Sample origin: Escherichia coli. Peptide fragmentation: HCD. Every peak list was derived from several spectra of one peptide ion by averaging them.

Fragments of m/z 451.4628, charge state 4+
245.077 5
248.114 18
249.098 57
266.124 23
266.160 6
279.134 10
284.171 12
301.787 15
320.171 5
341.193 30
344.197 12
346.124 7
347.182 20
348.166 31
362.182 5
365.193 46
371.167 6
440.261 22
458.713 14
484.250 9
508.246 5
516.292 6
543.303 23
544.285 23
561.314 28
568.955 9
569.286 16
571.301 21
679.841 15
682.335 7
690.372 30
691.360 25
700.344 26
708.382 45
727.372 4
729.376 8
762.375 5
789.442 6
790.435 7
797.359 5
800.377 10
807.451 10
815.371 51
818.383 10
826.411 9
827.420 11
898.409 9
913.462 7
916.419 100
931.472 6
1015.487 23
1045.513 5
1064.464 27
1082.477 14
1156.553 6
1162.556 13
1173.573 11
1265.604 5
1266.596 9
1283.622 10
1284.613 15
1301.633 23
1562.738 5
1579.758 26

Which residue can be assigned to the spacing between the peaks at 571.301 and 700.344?
A difference of 129.043 is observed; it matches glutamate (E), residue mass 129.043.

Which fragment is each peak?
284.17: y2, 341.19: y3, 440.26: y4, 571.30: y5, 700.34: y6, 815.37: y7, 266.12: b2, 365.19: b3, 561.31: b5, 708.38: b6, 807.45: b7, 266.16: y2-H2O, 682.34: y6-H2O, 797.36: y7-H2O, 898.41: y8-H3PO4, 248.11: b2-H2O, 249.10: b2-NH3, 347.18: b3-H2O, 348.17: b3-NH3, 543.30: b5-H2O, 544.29: b5-NH3, 690.37: b6-H2O, 691.36: b6-NH3, 789.44: b7-H2O, 1265.60: b11-H3PO4, 245.08: int(DE), 344.20: int(PVF)

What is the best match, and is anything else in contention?
QHVPVFVT[Phospho]DEMVGHK (very high)

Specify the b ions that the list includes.
b2, b3, b5, b6 and b7.

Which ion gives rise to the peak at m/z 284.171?
Peak m/z 284.171 -> y2: the last 2 residues (HK), charge 1+.